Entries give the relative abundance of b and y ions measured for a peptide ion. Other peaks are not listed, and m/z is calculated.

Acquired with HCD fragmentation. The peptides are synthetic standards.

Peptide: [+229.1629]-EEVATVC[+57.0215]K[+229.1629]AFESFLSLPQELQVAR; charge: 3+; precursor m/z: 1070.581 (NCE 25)
940.5211:1.00 (y8)
1035.5527:0.95 (b14++)
1135.6107:0.84 (b16++)
861.9604:0.54 (b11++)
1140.6372:0.53 (y10)
979.0107:0.43 (b13++)
1079.0687:0.40 (b15++)
905.4765:0.26 (b12++)
723.9050:0.23 (b9++)
1312.6877:0.21 (b19++)
1053.6051:0.19 (y9)
1253.7212:0.19 (y11)
797.4392:0.18 (b10++)
1487.8217:0.18 (y13)
488.2554:0.14 (b2)
586.3671:0.14 (y5)
688.3864:0.13 (b8++)
1226.1670:0.13 (y19++)
175.1190:0.12 (y1)
1312.2094:0.12 (y21++)
1361.7437:0.11 (y22++)
587.3238:0.10 (b3)
1176.6328:0.10 (y18++)
1400.7897:0.08 (y12)
1426.2649:0.08 (y23++)
359.2128:0.07 (b1)

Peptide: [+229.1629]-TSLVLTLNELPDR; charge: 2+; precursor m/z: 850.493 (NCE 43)
175.1190:1.00 (y1)
531.3340:0.74 (b3)
630.4024:0.72 (b4)
418.2499:0.54 (b2)
500.2827:0.44 (y4)
743.4865:0.42 (b5)
387.1987:0.35 (y3)
331.2179:0.29 (b1)
844.5341:0.29 (b6)
1070.5841:0.14 (y9)
1369.7686:0.10 (y12)
1169.6525:0.09 (y10)
856.4523:0.07 (y7)
629.3253:0.06 (y5)
1200.7037:0.06 (b9)
1282.7366:0.06 (y11)
743.3682:0.05 (y6)
290.1459:0.03 (y2)
1525.8674:0.03 (b12)

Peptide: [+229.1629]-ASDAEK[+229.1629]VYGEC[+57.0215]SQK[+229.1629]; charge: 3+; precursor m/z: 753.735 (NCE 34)
503.2663:1.00 (b3)
878.9688:0.83 (y11++)
580.3398:0.75 (b7++)
530.8056:0.58 (b6++)
376.2757:0.50 (y1)
661.8715:0.50 (b8++)
690.3822:0.42 (b9++)
754.9035:0.42 (b10++)
937.4611:0.42 (y6)
301.2073:0.33 (b1)
751.3970:0.33 (y4)
778.9290:0.33 (y9++)
1100.5244:0.33 (y7)
591.3663:0.25 (y3)
703.3460:0.25 (b5)
979.9983:0.25 (y13++)
834.9188:0.17 (b11++)
878.4348:0.17 (b12++)
942.4641:0.17 (b13++)
388.2393:0.08 (b2)
504.3343:0.08 (y2)
843.4503:0.08 (y10++)
880.4396:0.08 (y5)

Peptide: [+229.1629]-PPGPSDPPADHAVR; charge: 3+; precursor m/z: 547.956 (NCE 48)
481.2972:1.00 (b3)
482.2834:1.00 (y4)
175.1190:0.42 (y1)
765.4002:0.34 (y7)
780.4089:0.26 (b6)
668.3475:0.21 (y6)
383.2037:0.20 (y7++)
345.2245:0.16 (y3)
597.3104:0.14 (y5)
327.2230:0.11 (b1)
862.4530:0.10 (y8)
274.1874:0.08 (y2)
241.6453:0.07 (y4++)
334.6774:0.07 (y6++)
299.1588:0.04 (y5++)
665.3820:0.04 (b5)
431.7301:0.03 (y8++)
424.2757:0.02 (b2)
578.3500:0.01 (b4)

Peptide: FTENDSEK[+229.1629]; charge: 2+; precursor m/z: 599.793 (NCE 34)
592.3503:1.00 (y3)
376.2757:0.71 (y1)
821.4202:0.64 (y5)
505.3183:0.59 (y2)
707.3773:0.44 (y4)
950.4628:0.36 (y6)
249.1234:0.25 (b2)

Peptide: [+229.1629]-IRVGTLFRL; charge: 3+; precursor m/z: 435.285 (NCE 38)
508.8264:1.00 (b7++)
548.3555:0.93 (y4)
250.1813:0.91 (b2++)
706.4246:0.75 (y6)
343.2543:0.70 (b1)
378.7501:0.64 (b5++)
649.4032:0.45 (y5)
805.4930:0.36 (y7)
481.3007:0.34 (y8++)
132.1019:0.20 (y1)
288.2030:0.20 (y2)
869.5770:0.18 (b6)
756.4929:0.11 (b5)
328.2263:0.07 (b4++)
274.6814:0.05 (y4++)
325.2052:0.05 (y5++)

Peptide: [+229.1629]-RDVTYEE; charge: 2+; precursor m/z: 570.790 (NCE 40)
497.2638:1.00 (b6++)
351.2108:0.69 (b4++)
148.0604:0.68 (y1)
432.7425:0.54 (b5++)
701.4144:0.37 (b4)
501.2982:0.35 (b2)
386.2713:0.19 (b1)
864.4777:0.13 (b5)
277.1030:0.12 (y2)
600.3667:0.12 (b3)
993.5203:0.07 (b6)